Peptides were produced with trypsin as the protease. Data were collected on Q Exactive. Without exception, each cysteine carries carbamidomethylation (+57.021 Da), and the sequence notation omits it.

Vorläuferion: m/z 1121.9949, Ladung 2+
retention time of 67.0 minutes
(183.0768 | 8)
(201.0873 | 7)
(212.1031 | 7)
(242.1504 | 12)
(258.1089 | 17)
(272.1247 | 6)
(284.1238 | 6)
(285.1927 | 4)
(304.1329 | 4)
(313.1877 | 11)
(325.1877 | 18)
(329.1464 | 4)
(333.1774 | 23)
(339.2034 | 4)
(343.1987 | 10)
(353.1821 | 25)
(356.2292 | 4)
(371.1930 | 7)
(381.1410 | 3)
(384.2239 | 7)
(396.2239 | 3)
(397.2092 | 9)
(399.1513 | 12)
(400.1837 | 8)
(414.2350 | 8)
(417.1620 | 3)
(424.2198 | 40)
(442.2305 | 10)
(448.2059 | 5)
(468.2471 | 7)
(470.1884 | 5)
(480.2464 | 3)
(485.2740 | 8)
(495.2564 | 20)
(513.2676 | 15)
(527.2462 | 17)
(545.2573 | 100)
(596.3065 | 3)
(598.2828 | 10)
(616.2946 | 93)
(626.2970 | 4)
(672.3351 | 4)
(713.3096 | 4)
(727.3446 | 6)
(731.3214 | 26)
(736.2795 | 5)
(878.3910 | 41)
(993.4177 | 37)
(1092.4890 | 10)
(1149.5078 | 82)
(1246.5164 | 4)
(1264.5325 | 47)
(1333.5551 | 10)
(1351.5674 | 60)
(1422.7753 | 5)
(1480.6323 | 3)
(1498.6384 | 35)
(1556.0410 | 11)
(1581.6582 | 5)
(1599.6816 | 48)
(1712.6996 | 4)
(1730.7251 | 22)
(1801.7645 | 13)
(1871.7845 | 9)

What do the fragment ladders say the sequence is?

The precursor, m/z 1121.9949 with charge state 2+, has neutral mass 2241.975 Da.

For the y series, read from the C-terminus and start from water plus a proton (19.018):
y ion 333.1774: +314.1596 = a gap that may be K + W (this step gives no order)
y ion 448.2059: +115.0285 = D
y ion 545.2573: +97.0514 = P
y ion 616.2946: +71.0373 = A
y ion 731.3214: +115.0268 = D
y ion 878.3910: +147.0696 = F
y ion 993.4177: +115.0267 = D
y ion 1092.4890: +99.0713 = V
y ion 1149.5078: +57.0188 = G
y ion 1264.5325: +115.0247 = a mass that would fit D
y ion 1351.5674: +87.0349 = S
y ion 1498.6384: +147.0710 = F
y ion 1599.6816: +101.0432 = T
y ion 1730.7251: +131.0435 = M
y ion 1801.7645: +71.0394 = A
Gap from the last y ion to MH+: 441.22 = residues left unassigned

Here is the b series, read from the N-terminus and starting from a proton (1.007):
b2 201.0873: +200.0800 = a gap that may be A + E (this step gives no order)
b3 258.1089: +57.0216 = G
b4 371.1930: +113.0841 = L/I
b5 442.2305: +71.0375 = A
b6 513.2676: +71.0371 = A

Putting the steps together: (200.0800 Da)GLAAMTFS(115.0247 Da)GVDFDAPD(314.1596 Da). This is not a full sequence. Any L could be I.

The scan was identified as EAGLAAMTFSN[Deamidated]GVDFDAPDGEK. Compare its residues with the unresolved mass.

200.0800 = EA (calculated 200.080)
115.0247 = N[Deamidated] (calculated 115.027)
314.1596 = GEK (calculated 314.159)
Peptide mass: 2241.974 Da (calculated).

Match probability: 99%
Fragment ions:
| m/z | ion |
|---|---|
| 183.0768 | b2-18 |
| 201.0873 | b2 |
| 242.1504 | int AGL |
| 258.1089 | b3 |
| 272.1247 | int N[Deamidated]GV |
| 284.1238 | int DAP |
| 304.1329 | int AMT |
| 313.1877 | int AGLA |
| 333.1774 | y3 |
| 343.1987 | a4 |
| 353.1821 | b4-18 |
| 371.1930 | b4 |
| 399.1513 | int DAPD |
| 414.2350 | a5 |
| 424.2198 | b5-18 |
| 442.2305 | b5 |
| 448.2059 | y4 |
| 485.2740 | a6 |
| 495.2564 | b6-18 |
| 513.2676 | b6 |
| 527.2462 | y5-18 |
| 545.2573 | y5 |
| 598.2828 | y6-18 |
| 616.2946 | y6 |
| 626.2970 | b7-18 |
| 713.3096 | y7-18 |
| 727.3446 | b8-18 |
| 731.3214 | y7 |
| 878.3910 | y8 |
| 993.4177 | y9 |
| 1092.4890 | y10 |
| 1149.5078 | y11 |
| 1246.5164 | y12-18 |
| 1264.5325 | y12 |
| 1333.5551 | y13-18 |
| 1351.5674 | y13 |
| 1480.6323 | y14-18 |
| 1498.6384 | y14 |
| 1599.6816 | y15 |
| 1712.6996 | y16-18 |
| 1730.7251 | y16 |
| 1801.7645 | y17 |